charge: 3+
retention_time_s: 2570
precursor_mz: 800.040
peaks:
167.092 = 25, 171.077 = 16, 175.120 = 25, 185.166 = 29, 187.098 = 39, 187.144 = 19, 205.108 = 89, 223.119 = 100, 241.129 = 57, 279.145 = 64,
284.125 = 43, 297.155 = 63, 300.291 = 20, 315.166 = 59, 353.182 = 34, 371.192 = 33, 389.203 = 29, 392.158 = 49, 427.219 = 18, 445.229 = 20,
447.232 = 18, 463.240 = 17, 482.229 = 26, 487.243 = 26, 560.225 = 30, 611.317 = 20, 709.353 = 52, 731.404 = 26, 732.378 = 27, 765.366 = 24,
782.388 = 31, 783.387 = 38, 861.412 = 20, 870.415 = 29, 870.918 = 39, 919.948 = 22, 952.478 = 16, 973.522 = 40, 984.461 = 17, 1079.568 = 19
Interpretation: [+42.0106]-ASTEEVSQERSENSIQVSM[+15.9949]TK (high)
Molecular formula: C95H160N28O42S; Monoisotopic mass: 2397.0966 Da; Share of listed intensity explained: 20%; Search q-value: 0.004; Source protein: Endonuclease ALBA3 (ALBA3, Q8IJX8); Order not fixed by the main ion series: A1-E4, S7-I15, Q16-V17, S18-K21
Peak identities:
mz,ion
709.353,y6
284.125,b3-H2O
870.918,y15^2 M+1
560.225,b5
870.415,y15^2
482.229,y4
919.948,y16^2
861.412,y15-H2O^2
984.461,y17^2

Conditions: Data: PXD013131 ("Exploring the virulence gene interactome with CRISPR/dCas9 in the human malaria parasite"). The biological material was derived from Plasmodium falciparum 3D7. Protease for the digest: trypsin. Spectra were recorded on Q Exactive HF-X using HCD fragmentation.